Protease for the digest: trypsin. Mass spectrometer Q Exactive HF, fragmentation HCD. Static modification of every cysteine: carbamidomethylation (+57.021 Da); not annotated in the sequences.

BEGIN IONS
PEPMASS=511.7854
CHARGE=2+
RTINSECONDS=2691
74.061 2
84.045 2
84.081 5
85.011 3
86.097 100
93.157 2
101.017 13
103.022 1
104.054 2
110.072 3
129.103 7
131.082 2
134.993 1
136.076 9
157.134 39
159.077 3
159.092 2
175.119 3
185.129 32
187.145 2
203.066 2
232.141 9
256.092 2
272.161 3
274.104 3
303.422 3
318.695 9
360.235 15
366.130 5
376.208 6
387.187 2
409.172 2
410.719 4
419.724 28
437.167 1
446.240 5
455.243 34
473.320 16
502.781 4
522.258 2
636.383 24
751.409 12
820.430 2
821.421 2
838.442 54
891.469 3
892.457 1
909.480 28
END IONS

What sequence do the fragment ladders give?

Taking the precursor at m/z 511.7854 with its charge of 2+, we get a neutral mass of 1021.556 Da.

y ions, from the C-terminus, starting at water plus a proton (19.018):
y1 175.119: +156.101 = R
y2 232.141: +57.022 = G
y3 360.235: +128.094 = K
y4 473.320: +113.085 = L/I
y5 636.383: +163.063 = Y
y6 751.409: +115.026 = D
y7 838.442: +87.033 = S
y8 909.480: +71.038 = A
From the last y ion to the intact peptide (MH+): 113.08 = L/I

We read the b series from the N-terminus, starting from a proton (1.007):
b2 185.129: +184.122 = a gap that could be A + L/I
b3 272.161: +87.032 = S
b4 387.187: +115.026 = D

It matches IASDYLKGR, which is 1021.556 Da by calculation. The steps do not tell L from I, so the letters chosen there are not shown by the ladders.

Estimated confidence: secure
What each peak is:
- y1, 175.119
- y2, 232.141
- y3, 360.235
- y4, 473.320
- y5, 636.383
- y5(2+), 318.695
- y6, 751.409
- y6(2+), 376.208
- y7, 838.442
- y7(2+), 419.724
- y8, 909.480
- y8(2+), 455.243
- b2, 185.129
- b3, 272.161
- b4, 387.187
- y7-H2O, 820.430
- y7-NH3, 821.421
- y7-H2O(2+), 410.719
- y8-H2O, 891.469
- y8-NH3, 892.457
- y8-H2O(2+), 446.240
- a2, 157.134
- precursor-H2O(2+), 502.781
- int(AS-CO), 131.082
- int(AS), 159.077
- int(SD), 203.066
- int(ASD-H2O), 256.092
- int(ASD), 274.104
- int(SDY), 366.130
- int(ASDY), 437.167
- immonium K-NH3, 84.081
- immonium L/I, 86.097
- immonium Y, 136.076